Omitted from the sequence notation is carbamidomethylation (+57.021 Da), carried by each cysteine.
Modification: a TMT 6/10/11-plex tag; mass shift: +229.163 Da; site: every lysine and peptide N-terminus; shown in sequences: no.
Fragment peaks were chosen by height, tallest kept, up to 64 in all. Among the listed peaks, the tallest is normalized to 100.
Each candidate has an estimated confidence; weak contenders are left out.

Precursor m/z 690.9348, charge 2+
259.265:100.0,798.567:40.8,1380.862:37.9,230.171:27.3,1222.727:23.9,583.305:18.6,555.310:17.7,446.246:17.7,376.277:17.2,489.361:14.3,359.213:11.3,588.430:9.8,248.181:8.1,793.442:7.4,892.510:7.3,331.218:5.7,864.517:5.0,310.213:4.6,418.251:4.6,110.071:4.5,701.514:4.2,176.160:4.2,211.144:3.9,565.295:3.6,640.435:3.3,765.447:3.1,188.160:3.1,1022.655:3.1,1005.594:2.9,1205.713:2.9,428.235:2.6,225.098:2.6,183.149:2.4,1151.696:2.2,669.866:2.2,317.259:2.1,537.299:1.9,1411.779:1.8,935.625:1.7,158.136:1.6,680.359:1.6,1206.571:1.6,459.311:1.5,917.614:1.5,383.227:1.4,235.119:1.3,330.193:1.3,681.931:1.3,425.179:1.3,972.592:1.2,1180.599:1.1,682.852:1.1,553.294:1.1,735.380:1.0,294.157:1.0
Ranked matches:
  ESHPLVLK	0.99
Theoretical neutral mass: 1379.8542 Da
Mass error: +0.6 ppm
Matched intensity: 62%
Bond coverage: 7 of 7
Organism: Bacillus subtilis
Measured neutral mass: 1379.855 Da
Assignments: immonium H at 110.071, internal-PL-CO at 183.149, internal-PL at 211.144, internal-SH at 225.098, intact tag at 230.171, internal-HP at 235.119, internal-PLV at 310.213, a1+ at 331.218, b1+ at 359.213, y1+ at 376.277, a2+ at 418.251, b2-H2O+ at 428.235, b2+ at 446.246, y2+ at 489.361, a3+ at 555.310, b3-H2O+ at 565.295, b3+ at 583.305, y3+ at 588.430, b4+ at 680.359, parent-H2O++ at 681.931, y4+ at 701.514, a5+ at 765.447, b5+ at 793.442, y5+ at 798.567, a6+ at 864.517, b6+ at 892.510, y6+ at 935.625, b7+ at 1005.594, y7+ at 1022.655, parent+ at 1380.862

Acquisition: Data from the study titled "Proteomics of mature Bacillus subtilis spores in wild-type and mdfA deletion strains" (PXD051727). Sample species: Bacillus subtilis PY79. Sample conditions: strain: PY79; material: mature spores; extract: high pH reversed-phase peptide fraction; fraction: 5. Digestion enzyme: trypsin. For these measurements the instrument was Orbitrap Fusion.